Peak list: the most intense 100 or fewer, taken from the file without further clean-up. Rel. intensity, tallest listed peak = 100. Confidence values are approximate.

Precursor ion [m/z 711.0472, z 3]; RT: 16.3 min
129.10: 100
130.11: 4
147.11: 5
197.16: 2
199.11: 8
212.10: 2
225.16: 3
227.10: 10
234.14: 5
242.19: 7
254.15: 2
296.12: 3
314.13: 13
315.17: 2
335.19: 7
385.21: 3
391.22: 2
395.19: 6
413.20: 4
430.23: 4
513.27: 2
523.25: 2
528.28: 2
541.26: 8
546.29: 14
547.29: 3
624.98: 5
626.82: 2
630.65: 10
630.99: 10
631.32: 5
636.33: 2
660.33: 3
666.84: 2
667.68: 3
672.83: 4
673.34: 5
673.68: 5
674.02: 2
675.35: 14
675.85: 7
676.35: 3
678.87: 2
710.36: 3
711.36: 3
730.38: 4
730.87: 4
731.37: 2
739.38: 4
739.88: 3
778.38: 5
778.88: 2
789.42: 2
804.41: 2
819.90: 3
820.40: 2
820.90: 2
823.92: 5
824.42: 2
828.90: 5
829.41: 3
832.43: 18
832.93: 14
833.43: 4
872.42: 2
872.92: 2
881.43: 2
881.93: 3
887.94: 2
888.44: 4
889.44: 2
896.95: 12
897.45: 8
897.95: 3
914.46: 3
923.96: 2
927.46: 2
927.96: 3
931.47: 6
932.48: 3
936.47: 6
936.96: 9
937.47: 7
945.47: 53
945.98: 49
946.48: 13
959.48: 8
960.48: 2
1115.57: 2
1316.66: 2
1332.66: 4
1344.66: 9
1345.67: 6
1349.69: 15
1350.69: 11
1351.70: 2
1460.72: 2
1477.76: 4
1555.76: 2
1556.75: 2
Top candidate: IKPESVQPHRPTTNPNTSK (99%)
Modified residues: none | Formula: C91H151N29O30 | Error: +0.8 ppm | Share of listed intensity explained: 80% | Bonds covered: 13 of 18 | From protein: Cysteine and glycine-rich protein 2 (CSRP2, Q16527) | Location: 90-108 | Species: Homo sapiens | Order not shown by the fragments: I1-K2, S5-V6, P11-T13, P15-N16
What each peak is:
y1-H2O	129.10
y1-H2O isotope	130.11
y1	147.11
PT internal	199.11
NP internal	212.10
b2-NH3	225.16
PE internal	227.10
y2	234.14
b2	242.19
PES-H2O internal	296.12
PES internal	314.13
SVQ internal	315.17
y3	335.19
PHR internal	391.22
PESV internal	413.20
y5-H2O	528.28
PESVQ internal	541.26
y5	546.29
y5 isotope	547.29
y11++	626.82
y17+++	630.65
y17+++ isotope	630.99
y17+++ 2nd isotope	631.32
y6	660.33
y12-NH3++	666.84
y12++	675.35
y12++ isotope	675.85
y12++ 2nd isotope	676.35
y13-H2O++	730.38
y13-NH3++	730.87
y13-NH3++ isotope	731.37
y13++	739.38
y13++ isotope	739.88
y15-NH3++	823.92
y15-NH3++ isotope	824.42
y15++	832.43
y15++ isotope	832.93
y15++ 2nd isotope	833.43
y16-H2O++	887.94
y16-NH3++	888.44
y16++	896.95
y16++ isotope	897.45
y16++ 2nd isotope	897.95
y17-H2O++	936.47
y17-NH3++	936.96
y17-NH3++ isotope	937.47
y17++	945.47
y17++ isotope	945.98
y17++ 2nd isotope	946.48
y9	959.48
y9 isotope	960.48
y10	1115.57
y12-NH3	1332.66
y12	1349.69
y12 isotope	1350.69
y12 2nd isotope	1351.70
y13-NH3	1460.72
y13	1477.76

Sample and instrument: The sample comes from Homo sapiens. Sample details: clinical group: histologically normal; time: fetal; material: testis; extract: basic reversed-phase peptide fractionation; method: basic reversed-phase fractionation, LTQ Orbitrap Elite; fraction: 25. Note that fragmentation was by HCD.